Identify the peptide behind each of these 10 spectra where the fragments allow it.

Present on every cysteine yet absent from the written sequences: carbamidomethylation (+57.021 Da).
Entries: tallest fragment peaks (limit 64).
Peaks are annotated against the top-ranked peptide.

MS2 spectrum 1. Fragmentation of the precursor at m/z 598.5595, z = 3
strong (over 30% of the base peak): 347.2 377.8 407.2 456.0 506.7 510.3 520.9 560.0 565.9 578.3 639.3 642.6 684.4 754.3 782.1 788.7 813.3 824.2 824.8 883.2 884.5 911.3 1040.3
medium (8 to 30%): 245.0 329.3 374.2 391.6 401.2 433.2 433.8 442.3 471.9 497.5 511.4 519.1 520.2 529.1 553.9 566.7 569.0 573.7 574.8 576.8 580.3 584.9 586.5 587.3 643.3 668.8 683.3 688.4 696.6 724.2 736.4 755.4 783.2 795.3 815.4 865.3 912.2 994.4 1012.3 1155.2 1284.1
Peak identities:
mz,ion
347.2,y3 +EAK
510.3,y4 +Y
639.3,y5 +E
754.3,y6 +D
377.8,y6^2
883.2,y7 +E
442.3,y7^2
1012.3,y8 +E
506.7,y8^2
401.2,b4
683.3,b6 +S(ph)D
391.6,b7^2 +V
911.3,b8 +E
456.0,b8^2
1040.3,b9 +E
520.9,b9^2
1155.2,b10 +D
578.3,b10^2
642.6,b11^2 +E
724.2,b12^2 +Y
788.7,b13^2 +E
824.2,b14^2 +A
736.4,y6-H2O
433.2,y7-H2O^2
994.4,y8-H2O
688.4,y11-H2O^2
813.3,b8-H3PO4
407.2,b8-H3PO4^2
471.9,b9-H3PO4^2
529.1,b10-H3PO4^2
815.4,b14-H2O^2
565.9,parent-H3PO4^3
511.4,y4 isotope
755.4,y6 isotope
912.2,b8 isotope
Best candidate: DGEVS(ph)DVEEDEYEAK
Match confidence: 0.99

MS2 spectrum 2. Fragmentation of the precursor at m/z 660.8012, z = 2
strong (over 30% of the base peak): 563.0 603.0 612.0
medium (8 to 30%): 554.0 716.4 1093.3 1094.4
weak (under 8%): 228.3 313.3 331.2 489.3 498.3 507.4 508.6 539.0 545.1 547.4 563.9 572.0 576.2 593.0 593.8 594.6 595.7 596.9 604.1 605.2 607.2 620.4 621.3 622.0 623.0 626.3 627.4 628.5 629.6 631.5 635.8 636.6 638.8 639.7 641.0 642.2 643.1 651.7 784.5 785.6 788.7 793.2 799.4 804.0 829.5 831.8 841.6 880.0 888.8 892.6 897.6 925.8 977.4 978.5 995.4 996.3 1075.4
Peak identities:
mz,ion
716.4,y6
829.5,y7 +L
1093.3,y9 +PS(ph)
547.4,y9^2
596.9,y10^2 +V
228.3,b2 +KV
605.2,b5 +PS(ph)L
331.2,y3-H3PO4
995.4,y9-H3PO4
498.3,y9-H3PO4^2
507.4,b5-H3PO4
612.0,parent-H3PO4^2
Best candidate: KVPS(ph)LSSLS(ph)SR
Match confidence: 0.50
Alternative assignments: KVPS(ph)LSSLSS(ph)R (confidence 0.45)

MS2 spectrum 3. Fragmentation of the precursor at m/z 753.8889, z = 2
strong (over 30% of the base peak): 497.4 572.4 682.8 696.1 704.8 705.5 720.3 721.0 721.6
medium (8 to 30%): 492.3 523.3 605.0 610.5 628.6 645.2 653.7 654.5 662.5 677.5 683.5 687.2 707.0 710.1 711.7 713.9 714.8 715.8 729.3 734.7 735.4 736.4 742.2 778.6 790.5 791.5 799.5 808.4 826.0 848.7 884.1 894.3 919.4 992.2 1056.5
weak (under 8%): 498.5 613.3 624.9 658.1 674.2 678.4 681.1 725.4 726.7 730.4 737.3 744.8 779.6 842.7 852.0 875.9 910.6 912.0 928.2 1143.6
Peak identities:
mz,ion
497.4,y4
610.5,y5 +L
778.6,y7 +PA
1143.6,y10 +PTS(ph)
572.4,y10^2
729.3,b6
605.0,y11-H3PO4^2
808.4,b7-H2O
799.5,b8-H3PO4
704.8,parent-H3PO4^2
744.8,parent-H2O^2
498.5,y4 isotope
730.4,b6 isotope
779.6,y7 isotope
Best candidate: LSYPTS(ph)PALPKPR
Match confidence: 0.85
Alternative assignments: LSYPT(ph)SPALPKPR (confidence 0.10)

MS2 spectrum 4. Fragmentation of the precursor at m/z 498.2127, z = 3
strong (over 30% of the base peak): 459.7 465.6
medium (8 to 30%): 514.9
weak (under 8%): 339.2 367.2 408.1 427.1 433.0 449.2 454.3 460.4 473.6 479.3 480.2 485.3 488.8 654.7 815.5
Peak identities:
mz,ion
339.2,y5^2
514.9,y8^2 +PSS(ph)
367.2,b4-H3PO4
815.5,b8-H3PO4
465.6,parent-H3PO4^3
Best candidate: AIS(ph)LPSS(ph)PQNYR
Match confidence: 0.70
Alternative assignments: AIS(ph)LPS(ph)SPQNYR (confidence 0.15); something else (confidence 0.15)

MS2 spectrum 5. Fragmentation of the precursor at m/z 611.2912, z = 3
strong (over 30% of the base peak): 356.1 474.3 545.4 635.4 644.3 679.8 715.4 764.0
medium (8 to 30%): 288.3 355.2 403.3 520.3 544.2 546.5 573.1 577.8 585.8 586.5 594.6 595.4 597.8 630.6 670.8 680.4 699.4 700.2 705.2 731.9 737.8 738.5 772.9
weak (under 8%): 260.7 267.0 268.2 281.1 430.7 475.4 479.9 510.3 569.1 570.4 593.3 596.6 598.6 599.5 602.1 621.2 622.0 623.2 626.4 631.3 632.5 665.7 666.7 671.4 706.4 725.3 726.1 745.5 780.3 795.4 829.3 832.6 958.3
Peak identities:
mz,ion
288.3,y2 +IR
403.3,y3 +D
474.3,y4 +A
545.4,y5 +A
745.5,y7 +TV
577.8,y14^3
795.4,b6
479.9,b7^2 +Y
544.2,b8^2 +E
679.8,b11^2 +TVA
715.4,b12^2 +A
772.9,b13^2 +D
626.4,y6-H2O
585.8,b9-H2O^2
635.4,b10-H2O^2
764.0,b13-H2O^2
644.3,y6 or b10^2
475.4,y4 isotope
546.5,y5 isotope
Best candidate: TRS(ph)EQLYETVAADIR
Match confidence: 0.65
Alternative assignments: T(ph)RSEQLYETVAADIR (confidence 0.30)

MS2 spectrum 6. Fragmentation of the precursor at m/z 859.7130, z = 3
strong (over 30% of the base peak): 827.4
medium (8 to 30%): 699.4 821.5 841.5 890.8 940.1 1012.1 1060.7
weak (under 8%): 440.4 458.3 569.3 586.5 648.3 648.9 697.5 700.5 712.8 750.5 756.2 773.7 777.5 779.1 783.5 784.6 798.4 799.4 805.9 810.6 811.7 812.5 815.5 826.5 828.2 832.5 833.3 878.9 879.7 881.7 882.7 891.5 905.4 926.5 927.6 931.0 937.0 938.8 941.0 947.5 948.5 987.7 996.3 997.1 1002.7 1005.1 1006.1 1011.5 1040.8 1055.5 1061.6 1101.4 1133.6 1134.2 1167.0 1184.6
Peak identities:
mz,ion
458.3,y4
699.4,y6 +LQ
926.5,y8 +QV
1184.6,y10 +EE
1005.1,y17^2
1040.8,y18^2 +A
821.5,b7
697.5,b12^2
826.5,b14^2 +EE
940.1,b16^2 +QV
1060.7,b18^2 +LQ
648.3,b12-H3PO4^2
712.8,b13-H3PO4^2
777.5,b14-H3PO4^2
841.5,b15-H3PO4^2
947.5,b17-H3PO4^2
1011.5,b18-H3PO4^2
890.8,b16-H3PO4^2 or b15^2
827.4,parent-H3PO4^3
700.5,y6 isotope
927.6,y8 isotope
Best candidate: SGS(ph)WAHDRDEGDEEQVLQPTIK
Match confidence: 0.55
Alternative assignments: S(ph)GSWAHDRDEGDEEQVLQPTIK (confidence 0.40)

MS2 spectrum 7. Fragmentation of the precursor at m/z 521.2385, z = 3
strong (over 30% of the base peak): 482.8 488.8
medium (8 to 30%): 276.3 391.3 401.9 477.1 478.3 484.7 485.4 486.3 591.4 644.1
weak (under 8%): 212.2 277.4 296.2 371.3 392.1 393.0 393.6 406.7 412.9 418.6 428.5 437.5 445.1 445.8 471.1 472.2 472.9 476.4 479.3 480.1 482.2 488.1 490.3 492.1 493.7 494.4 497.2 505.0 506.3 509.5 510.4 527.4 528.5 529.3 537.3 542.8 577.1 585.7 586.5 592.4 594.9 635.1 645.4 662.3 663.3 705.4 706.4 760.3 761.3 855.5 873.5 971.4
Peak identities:
mz,ion
276.3,y2 +TR
391.3,y3 +D
478.3,y4 +S
705.4,y6 +NL
401.9,y7^2 +P
760.3,b7
542.8,b10^2 +PNL
586.5,b11^2 +S
644.1,b12^2 +D
497.2,b4-H2O
662.3,b7-H3PO4
493.7,b10-H3PO4^2
594.9,b12-H3PO4^2
591.4,y5 or b6-H3PO4
488.8,parent-H3PO4^3
479.3,y4 isotope
663.3,b7-H3PO4 isotope
706.4,y6 isotope
761.3,b7 isotope
Best candidate: IPHS(ph)SSAPNLSDTR
Match confidence: 0.40
Alternative assignments: IPHSSS(ph)APNLSDTR (confidence 0.30); IPHSS(ph)SAPNLSDTR (confidence 0.25)

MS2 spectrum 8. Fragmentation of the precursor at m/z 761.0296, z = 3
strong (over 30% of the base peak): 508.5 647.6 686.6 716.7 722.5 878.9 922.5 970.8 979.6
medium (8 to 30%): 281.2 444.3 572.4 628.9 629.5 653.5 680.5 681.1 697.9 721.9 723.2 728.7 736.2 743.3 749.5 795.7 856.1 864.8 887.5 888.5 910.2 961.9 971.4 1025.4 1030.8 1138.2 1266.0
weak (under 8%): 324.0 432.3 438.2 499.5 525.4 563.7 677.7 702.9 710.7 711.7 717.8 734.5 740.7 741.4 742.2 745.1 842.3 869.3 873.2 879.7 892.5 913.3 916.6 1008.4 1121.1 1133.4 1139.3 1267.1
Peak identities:
mz,ion
432.3,y4
281.2,y5^2 +E
887.5,y8 +PQT
444.3,y8^2
508.5,y9^2 +K
572.4,y10^2 +Q
628.9,y11^2 +L
721.9,y13^2 +AD
795.7,y14^2 +F
878.9,y15^2 +S(ph)
922.5,y16^2 +S
979.6,y17^2 +N
324.0,b3 +(pyro)-QLV
438.2,b4 +N
910.2,b8
1025.4,b9 +D
1138.2,b10 +L
697.9,b12^2 +QK
869.3,y8-H2O
873.2,y16-H3PO4^2
913.3,y16-H2O^2
741.4,b7-H3PO4
1008.4,b9-NH3
686.6,y12^2 or y18^3
728.7,parent-H3PO4^3
888.5,y8 isotope
1139.3,b10 isotope
Best candidate: (pyro)-QLVNSS(ph)FADLQKPQTELDGK
Match confidence: 0.95

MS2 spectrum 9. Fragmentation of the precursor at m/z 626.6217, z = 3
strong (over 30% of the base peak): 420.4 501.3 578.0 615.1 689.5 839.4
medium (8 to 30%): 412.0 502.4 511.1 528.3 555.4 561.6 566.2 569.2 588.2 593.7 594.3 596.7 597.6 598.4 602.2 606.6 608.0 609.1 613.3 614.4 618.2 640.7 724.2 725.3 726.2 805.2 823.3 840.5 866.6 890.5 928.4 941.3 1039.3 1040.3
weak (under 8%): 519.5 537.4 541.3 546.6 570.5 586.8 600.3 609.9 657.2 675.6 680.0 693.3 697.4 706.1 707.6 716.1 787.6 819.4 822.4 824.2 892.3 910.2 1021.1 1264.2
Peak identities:
mz,ion
501.3,y4
614.4,y5 +L
839.4,y7 +PQ
420.4,y7^2
528.3,y9^2 +SE
578.0,y10^2 +V
613.3,y11^2 +A
566.2,b5
724.2,b7 +SA
823.3,b8 +V
1039.3,b10 +SE
689.5,b13^2 +PQL
866.6,b16^2 +PEQ
822.4,y7-NH3
697.4,y13-H2O^2
892.3,b9-H2O
941.3,b10-H3PO4
594.3,parent-H3PO4^3
502.4,y4 isotope
824.2,b8 isotope
840.5,y7 isotope
1040.3,b10 isotope
Best candidate: SDS(ph)PVSAVSEPQLPEQK
Match confidence: 0.85
Alternative assignments: S(ph)DSPVSAVSEPQLPEQK (confidence 0.10)

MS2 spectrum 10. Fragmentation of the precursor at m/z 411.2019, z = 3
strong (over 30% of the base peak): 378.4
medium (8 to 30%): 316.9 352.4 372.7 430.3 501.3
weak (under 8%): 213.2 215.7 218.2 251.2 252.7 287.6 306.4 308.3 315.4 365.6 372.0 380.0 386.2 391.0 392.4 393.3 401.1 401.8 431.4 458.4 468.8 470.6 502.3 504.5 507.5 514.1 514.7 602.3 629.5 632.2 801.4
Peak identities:
mz,ion
365.6,b7^2
507.5,y10-H2O^2
514.1,b5-H2O
Best candidate: EADDTVVAQAGR
Match confidence: 0.90

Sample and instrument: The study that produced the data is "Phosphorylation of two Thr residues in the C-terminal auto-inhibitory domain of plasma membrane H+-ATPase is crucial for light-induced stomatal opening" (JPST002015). The sample was prepared from Arabidopsis thaliana. The digesting enzyme was trypsin. Spectra were acquired on LTQ Orbitrap. Fragment m/z values are accurate only to about 0.5.